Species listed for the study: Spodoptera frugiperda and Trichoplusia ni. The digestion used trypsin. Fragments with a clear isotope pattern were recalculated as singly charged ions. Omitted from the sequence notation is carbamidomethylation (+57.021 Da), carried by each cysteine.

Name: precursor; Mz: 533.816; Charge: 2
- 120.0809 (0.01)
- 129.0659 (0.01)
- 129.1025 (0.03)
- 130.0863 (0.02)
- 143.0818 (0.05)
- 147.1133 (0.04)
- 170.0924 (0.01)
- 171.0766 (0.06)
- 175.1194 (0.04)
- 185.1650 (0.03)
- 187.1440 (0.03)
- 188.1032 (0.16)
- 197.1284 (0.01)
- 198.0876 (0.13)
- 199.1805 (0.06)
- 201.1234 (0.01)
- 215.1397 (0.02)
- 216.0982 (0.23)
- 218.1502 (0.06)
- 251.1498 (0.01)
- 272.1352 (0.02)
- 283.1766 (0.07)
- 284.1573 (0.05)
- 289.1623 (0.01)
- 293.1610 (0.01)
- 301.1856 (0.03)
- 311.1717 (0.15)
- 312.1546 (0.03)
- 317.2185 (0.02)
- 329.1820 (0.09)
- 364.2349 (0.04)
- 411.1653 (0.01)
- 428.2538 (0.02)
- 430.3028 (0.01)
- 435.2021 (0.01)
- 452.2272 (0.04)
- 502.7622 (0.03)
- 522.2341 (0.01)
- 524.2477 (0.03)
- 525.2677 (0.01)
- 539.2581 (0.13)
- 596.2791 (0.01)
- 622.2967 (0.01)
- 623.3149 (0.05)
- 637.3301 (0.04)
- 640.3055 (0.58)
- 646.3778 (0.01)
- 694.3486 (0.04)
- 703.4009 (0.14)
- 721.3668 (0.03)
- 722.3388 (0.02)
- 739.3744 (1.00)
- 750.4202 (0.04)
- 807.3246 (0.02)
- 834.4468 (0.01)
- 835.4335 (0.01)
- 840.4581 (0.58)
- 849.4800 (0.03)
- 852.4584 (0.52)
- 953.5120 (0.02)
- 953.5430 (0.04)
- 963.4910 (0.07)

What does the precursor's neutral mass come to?
1065.617 Da, calculated as (m/z − 1.00728) × 2.

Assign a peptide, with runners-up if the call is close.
{"LIHGSEIVAK": "99%"}

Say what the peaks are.
- 840.4581: y8
- 703.4009: y7
- 199.1805: a2
- 218.1502: y2
- 750.4202: b7
- 364.2349: b3
- 147.1133: y1
- 637.3301: b6
- 953.5430: y9
- 129.1025: y1-H2O
- 849.4800: b8
- 317.2185: y3
- 130.0863: y1-NH3
- 646.3778: y6
- 201.1234: y2-NH3
- 411.1653: internal HGSE
- 430.3028: y4